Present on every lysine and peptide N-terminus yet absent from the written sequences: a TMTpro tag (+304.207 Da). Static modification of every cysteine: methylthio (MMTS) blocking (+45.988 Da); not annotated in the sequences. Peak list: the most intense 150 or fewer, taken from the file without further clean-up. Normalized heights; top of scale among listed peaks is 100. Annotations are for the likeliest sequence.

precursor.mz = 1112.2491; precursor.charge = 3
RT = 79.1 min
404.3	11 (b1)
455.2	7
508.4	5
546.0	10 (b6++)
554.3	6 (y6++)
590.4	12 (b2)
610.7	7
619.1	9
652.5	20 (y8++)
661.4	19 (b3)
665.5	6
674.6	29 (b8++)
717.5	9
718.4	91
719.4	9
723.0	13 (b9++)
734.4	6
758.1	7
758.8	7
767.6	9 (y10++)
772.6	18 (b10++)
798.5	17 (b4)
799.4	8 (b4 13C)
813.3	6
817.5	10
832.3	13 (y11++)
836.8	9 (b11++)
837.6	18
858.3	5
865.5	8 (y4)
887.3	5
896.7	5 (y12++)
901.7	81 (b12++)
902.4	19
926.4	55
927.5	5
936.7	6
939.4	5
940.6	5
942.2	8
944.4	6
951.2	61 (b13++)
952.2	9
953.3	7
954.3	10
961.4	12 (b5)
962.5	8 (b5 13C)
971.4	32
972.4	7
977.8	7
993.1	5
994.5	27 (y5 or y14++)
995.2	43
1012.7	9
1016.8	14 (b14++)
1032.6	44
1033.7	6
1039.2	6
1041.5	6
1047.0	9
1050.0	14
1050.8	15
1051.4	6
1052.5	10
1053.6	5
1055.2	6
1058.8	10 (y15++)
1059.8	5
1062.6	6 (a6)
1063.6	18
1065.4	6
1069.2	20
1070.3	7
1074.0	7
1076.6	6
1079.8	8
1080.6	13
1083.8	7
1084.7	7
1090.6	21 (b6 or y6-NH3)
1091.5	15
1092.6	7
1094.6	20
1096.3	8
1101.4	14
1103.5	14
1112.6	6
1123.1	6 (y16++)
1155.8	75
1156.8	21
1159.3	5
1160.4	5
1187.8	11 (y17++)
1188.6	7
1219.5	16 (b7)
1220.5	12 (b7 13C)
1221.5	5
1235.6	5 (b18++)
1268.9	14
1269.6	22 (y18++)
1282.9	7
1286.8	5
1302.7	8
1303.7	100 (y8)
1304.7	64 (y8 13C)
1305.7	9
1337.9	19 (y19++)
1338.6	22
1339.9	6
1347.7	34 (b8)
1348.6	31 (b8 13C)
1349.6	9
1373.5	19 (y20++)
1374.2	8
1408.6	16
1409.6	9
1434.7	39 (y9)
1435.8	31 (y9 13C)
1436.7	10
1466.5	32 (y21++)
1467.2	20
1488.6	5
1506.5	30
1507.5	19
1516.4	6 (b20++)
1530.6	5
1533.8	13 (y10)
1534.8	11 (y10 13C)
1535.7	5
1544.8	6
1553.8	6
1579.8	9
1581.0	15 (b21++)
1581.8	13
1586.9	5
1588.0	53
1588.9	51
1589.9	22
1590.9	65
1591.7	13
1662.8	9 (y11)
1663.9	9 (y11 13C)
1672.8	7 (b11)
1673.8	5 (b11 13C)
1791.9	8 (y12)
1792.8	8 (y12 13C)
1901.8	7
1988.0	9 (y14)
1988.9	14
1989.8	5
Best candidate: VWAHYEEQPVEEVMPVLEEKER - 0.99
Modifications: only the fixed ones; Monoisotopic mass: 3333.7201 Da; Explained intensity: 42%; Protein match: Staphylococcal nuclease domain-containing protein 1 (SND1, Q7KZF4); Residues: 657-678; Species: Homo sapiens; Precursor neutral mass: 3333.725 Da; Order taken from the database: P15-V16, L17-E18, E19-K20

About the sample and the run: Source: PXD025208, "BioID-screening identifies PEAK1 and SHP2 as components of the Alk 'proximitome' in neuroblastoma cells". Sampled organism(s): Homo sapiens. Sample details: strain: neuroblastoma cell line expressing inducible ALK-BirA*; material: cells; extract: streptavidin pull-down of biotinylated proteins. Digestion enzyme: trypsin. Instrument: Orbitrap Fusion Lumos, CID. Expect fragment mass errors of up to 0.5 m/z.